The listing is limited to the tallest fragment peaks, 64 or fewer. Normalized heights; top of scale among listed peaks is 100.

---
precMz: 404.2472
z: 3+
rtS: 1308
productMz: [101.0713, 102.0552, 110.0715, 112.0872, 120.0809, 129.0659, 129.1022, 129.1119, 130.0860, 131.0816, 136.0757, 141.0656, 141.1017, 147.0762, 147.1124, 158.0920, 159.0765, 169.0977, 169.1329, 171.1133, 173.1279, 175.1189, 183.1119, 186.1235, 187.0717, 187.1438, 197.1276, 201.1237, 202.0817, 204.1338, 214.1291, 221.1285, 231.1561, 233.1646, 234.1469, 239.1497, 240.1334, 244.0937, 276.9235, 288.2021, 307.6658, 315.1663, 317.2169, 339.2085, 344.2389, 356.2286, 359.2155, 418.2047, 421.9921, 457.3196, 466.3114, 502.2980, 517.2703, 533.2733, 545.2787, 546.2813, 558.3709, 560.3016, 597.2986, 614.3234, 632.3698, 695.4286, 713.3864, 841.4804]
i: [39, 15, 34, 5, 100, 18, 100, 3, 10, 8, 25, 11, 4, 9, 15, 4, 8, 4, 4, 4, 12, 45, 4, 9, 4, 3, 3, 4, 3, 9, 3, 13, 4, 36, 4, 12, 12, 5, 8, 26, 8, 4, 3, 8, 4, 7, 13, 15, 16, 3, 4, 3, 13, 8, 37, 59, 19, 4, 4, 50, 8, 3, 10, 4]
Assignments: 175.1189 [y1] | 418.2047 [y3] | 517.2703 [y4] | 614.3234 [y5] | 307.6658 [y5^2] | 713.3864 [y6] | 841.4804 [y7] | 158.0920 [y1-17] | 597.2986 [y5-17] | 101.0713 [imm. Q] | 102.0552 [imm. E] | 112.0872 [imm. R-17] | 129.1119 [imm. R]
Best hit: LKQKVPVNER (near certain)
Molecular formula: C53H95N17O15 | Intensity explained: 23% | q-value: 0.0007 | Order taken from the database: L1-Q3, N8-E9

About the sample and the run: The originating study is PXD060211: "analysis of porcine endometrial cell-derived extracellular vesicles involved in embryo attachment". The sample comes from Sus scrofa domesticus. Experimental condition: strain: primary endometrial cells; material: extracellular vesicles from cell culture medium; medium: DMEM without fetal bovine serum. Enzymatic digestion was performed using trypsin. Source instrument: Q Exactive.